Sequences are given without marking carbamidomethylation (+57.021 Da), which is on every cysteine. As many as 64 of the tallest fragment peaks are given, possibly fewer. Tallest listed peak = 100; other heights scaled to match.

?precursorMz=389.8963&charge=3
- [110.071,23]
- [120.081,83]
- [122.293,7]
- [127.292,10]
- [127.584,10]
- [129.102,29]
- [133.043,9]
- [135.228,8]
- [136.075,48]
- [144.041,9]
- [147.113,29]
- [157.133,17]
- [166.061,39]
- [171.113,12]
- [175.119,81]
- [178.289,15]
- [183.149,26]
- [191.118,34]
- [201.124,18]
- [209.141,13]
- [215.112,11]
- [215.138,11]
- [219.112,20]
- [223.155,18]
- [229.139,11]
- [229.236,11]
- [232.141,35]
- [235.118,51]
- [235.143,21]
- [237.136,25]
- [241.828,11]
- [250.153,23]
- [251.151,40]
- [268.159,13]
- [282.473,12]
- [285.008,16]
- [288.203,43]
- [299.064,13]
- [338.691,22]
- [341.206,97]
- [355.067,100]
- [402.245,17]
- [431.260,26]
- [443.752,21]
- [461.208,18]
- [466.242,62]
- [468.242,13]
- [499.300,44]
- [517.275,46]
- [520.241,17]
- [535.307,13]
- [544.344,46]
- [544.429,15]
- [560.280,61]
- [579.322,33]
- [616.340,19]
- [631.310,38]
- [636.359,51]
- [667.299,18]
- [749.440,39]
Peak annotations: 175.119 (y1), 402.245 (y3), 499.300 (y4), 250.153 (y4^2+), 636.359 (y5), 749.440 (y6), 443.752 (y7^2+), 157.133 (a2), 110.071 (immonium H)
Candidate peptides:
- IAPHLHPQVR | very strong, 99%
Theoretical neutral mass: 1166.6673 Da | Bonds covered: 6 of 9 | From protein: N-terminal kinase-like protein (yata, Q9VAH7) | Residues: 455-464 | Order not shown by the fragments: I1-P3, Q8-V9

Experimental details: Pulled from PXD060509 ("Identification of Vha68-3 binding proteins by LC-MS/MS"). Taxon: Drosophila melanogaster. Sample details: strain: S2 cell line; material: cells; extract: anti-HA immunoprecipitate, in-gel digest. Peptides were generated by digestion with trypsin. Instrument used: Orbitrap Fusion Lumos. Note that fragments of known charge are reported as if singly charged.